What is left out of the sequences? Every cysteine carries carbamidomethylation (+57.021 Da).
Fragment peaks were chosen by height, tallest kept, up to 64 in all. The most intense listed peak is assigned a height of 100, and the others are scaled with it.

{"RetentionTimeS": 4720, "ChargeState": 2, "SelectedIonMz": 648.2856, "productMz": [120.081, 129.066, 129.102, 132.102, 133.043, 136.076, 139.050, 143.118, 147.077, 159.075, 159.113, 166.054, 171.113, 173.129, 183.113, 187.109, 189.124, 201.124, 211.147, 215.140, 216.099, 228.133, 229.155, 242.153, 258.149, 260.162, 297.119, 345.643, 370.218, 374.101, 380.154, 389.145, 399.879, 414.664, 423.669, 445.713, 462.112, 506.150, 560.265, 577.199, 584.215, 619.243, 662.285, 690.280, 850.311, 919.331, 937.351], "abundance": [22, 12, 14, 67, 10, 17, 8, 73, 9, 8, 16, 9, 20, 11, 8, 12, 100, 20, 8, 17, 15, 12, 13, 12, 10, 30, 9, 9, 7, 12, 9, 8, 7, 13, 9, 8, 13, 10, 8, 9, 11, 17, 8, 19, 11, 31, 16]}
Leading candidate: LNEDM(+15.99)ACSVAGI
How sure: very high
Calculated mass: 1294.5533 Da
Mass error: +2.6 ppm
Share of listed intensity explained: 44%
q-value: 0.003
Organism: Danio rerio
Observed mass: 1294.557 Da
Cleavage: one end was not made by the enzyme
Order not fixed by the main ion series: L1-N2, E3-M5
Peak assignments: y1 (132.102), imm(C(cam)) (133.043), y2-H2O (171.113), y2 (189.124), b2 (228.133), y3-H2O (242.153), y3 (260.162), b5 (619.243), a6 (662.285), b6 (690.280), b7 (850.311), b8-H2O (919.331), b8 (937.351)

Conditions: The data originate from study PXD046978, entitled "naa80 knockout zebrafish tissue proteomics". The sample derives from Danio rerio. Proteins were proteolysed with trypsin. Acquisition details: instrument Orbitrap Exploris 480, fragmentation HCD.